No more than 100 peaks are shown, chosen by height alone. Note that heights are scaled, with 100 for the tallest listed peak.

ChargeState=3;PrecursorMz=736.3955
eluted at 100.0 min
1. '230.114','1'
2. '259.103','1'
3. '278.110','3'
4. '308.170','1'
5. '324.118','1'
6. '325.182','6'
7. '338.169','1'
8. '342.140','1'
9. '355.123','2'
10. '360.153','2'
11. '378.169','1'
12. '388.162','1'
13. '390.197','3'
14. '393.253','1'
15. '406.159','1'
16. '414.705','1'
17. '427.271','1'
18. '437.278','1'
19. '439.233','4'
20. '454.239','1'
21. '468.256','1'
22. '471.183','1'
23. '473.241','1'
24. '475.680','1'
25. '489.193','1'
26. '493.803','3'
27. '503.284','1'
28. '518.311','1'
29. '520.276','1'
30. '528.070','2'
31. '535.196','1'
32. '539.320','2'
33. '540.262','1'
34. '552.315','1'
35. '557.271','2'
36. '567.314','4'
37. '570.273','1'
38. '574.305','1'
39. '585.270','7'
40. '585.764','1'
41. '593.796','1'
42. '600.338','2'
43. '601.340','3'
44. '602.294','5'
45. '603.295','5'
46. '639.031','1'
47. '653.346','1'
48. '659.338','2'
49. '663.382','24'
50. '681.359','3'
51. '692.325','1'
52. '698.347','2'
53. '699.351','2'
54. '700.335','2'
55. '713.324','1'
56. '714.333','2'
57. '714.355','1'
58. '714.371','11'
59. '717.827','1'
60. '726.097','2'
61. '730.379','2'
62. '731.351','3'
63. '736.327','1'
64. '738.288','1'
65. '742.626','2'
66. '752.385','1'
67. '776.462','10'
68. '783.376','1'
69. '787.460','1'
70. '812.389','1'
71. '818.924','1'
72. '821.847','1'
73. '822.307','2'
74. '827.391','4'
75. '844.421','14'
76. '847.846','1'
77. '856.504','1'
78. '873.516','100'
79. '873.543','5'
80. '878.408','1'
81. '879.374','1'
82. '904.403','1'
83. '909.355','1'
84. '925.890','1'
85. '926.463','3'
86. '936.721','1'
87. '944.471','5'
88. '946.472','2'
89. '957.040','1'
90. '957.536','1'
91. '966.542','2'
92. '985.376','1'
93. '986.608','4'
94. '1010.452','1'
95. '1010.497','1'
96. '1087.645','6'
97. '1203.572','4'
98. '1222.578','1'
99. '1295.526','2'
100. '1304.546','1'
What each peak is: 278.110 b(2), 406.159 internal EFE, 493.803 y(8)++, 503.284 internal LIEF, 567.314 internal PNLIE, 585.270 b(5)-NH3, 600.338 y(10)-NH3++, 602.294 b(5), 663.382 y(5), 698.347 b(6)-NH3, 730.379 precursor-H2O+++, 776.462 y(6), 827.391 b(7)-NH3, 844.421 b(7), 856.504 y(7)-NH3, 873.516 y(7), 986.608 y(8), 1087.645 y(9), 1203.572 b(10)-H2O
Candidates:
* YNPNLIEFETLPIFELVR | 0.90
Elemental formula: C105H159N23O29 | Theoretical neutral mass: 2206.1674 Da | Share of listed intensity explained: 58% | Bonds covered: 8 of 17 | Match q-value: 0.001 | Neutral mass: 2206.165 Da | Residues the ladder does not order: Y1-N2, P3-L5, I6-E7, F8-E9, F14-R18

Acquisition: Protease: trypsin. Note that the instrument was timsTOF Pro.